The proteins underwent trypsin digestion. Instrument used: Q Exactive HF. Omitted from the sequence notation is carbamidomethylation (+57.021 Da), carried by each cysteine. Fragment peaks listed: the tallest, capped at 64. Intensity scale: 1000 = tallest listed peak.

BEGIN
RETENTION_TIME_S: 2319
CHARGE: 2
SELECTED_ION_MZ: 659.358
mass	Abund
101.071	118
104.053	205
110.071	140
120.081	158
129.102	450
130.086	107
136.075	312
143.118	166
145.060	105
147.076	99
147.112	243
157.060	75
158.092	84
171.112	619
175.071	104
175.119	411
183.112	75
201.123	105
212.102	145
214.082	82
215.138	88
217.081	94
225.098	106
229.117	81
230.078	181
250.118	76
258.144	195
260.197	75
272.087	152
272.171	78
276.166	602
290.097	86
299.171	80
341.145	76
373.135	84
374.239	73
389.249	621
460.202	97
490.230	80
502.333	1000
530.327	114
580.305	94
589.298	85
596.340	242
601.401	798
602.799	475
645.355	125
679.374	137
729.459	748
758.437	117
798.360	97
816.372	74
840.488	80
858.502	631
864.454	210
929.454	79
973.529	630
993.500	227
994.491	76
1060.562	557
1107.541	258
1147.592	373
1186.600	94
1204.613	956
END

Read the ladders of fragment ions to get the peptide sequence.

With a charge of 2+, the precursor at m/z 659.358 amounts to 1316.701 Da as a neutral molecule.

Here is the y series, read from the C-terminus and starting from water plus a proton (19.018):
y1 175.119: +156.101 = R
y2 276.166: +101.047 = T
y3 389.249: +113.083 = L/I
y4 502.333: +113.084 = L/I
y5 601.401: +99.068 = V
y6 729.459: +128.058 = Q
y7 858.502: +129.043 = E
y8 973.529: +115.027 = D
y9 1060.562: +87.033 = S
y10 1147.592: +87.030 = S
y11 1204.613: +57.021 = G
The whole peptide (MH+) lies 113.10 above the last y ion, matching L/I

Beginning at a proton (1.007), read the b ions from the N-terminus:
b2 171.112: +170.105 = possibly A + V, or G + L/I
b3 258.144: +87.032 = S
b5 460.202: +202.058 = possibly A + M, or D + S
b ion 816.372: +356.170 = a gap of unknown composition
b ion 929.454: +113.082 = L/I
MH+ minus water minus the last b ion: 370.24 = a gap of unknown composition

The assignment is LGSSDEQVLITR, and calculation gives its mass as 1316.694 Da. Note that the steps do not separate L from I.

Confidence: 90%
Marked peaks: 101.071 is imm(Q); 143.118 is a2; 145.060 is GS internal; 147.076 is SS-CO internal; 157.060 is SS-H2O internal; 158.092 is y1-NH3; 171.112 is b2; 175.071 is SS internal; 175.119 is y1; 215.138 is IT internal; 258.144 is b3; 272.087 is SSD-H2O internal; 276.166 is y2; 290.097 is SSD internal; 373.135 is DEQ internal; 389.249 is y3; 460.202 is b5; 502.333 is y4; 601.401 is y5; 729.459 is y6; 798.360 is b8-H2O; 816.372 is b8; 840.488 is y7-H2O; 858.502 is y7; 929.454 is b9; 973.529 is y8; 1060.562 is y9; 1147.592 is y10; 1186.600 is y11-H2O; 1204.613 is y11